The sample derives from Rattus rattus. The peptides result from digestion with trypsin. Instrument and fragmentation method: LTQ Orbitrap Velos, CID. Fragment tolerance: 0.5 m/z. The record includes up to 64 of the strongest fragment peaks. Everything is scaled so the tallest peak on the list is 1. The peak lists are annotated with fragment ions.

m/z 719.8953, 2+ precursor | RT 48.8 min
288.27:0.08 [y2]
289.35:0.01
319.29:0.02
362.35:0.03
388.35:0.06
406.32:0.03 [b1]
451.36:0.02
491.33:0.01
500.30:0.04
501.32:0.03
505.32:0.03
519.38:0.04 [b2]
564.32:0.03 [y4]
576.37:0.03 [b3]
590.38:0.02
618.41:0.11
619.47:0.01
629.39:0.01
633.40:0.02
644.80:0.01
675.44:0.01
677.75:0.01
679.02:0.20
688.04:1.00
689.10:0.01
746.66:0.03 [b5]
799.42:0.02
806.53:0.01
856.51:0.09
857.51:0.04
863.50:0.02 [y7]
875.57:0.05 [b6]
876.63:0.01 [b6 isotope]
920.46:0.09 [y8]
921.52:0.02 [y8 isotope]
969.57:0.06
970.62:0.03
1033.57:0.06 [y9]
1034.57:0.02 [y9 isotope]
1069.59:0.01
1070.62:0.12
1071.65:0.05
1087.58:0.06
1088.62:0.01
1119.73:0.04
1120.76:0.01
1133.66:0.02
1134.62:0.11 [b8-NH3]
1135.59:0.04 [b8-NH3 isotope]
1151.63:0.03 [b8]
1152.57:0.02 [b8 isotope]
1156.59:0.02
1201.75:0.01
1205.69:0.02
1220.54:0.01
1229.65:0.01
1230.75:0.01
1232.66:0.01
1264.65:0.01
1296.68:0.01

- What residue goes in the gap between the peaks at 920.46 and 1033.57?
  The match is leucine or isoleucine (L/I): gap 113.11, residue mass 113.08.

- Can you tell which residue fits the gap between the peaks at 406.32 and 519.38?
  For a gap of 113.06, the match is leucine or isoleucine (L/I), with residue mass 113.08.

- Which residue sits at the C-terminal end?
  Arginine (R).

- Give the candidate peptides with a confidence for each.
  (itraq8)-TLGGLEM(ox)ELR, probability 99%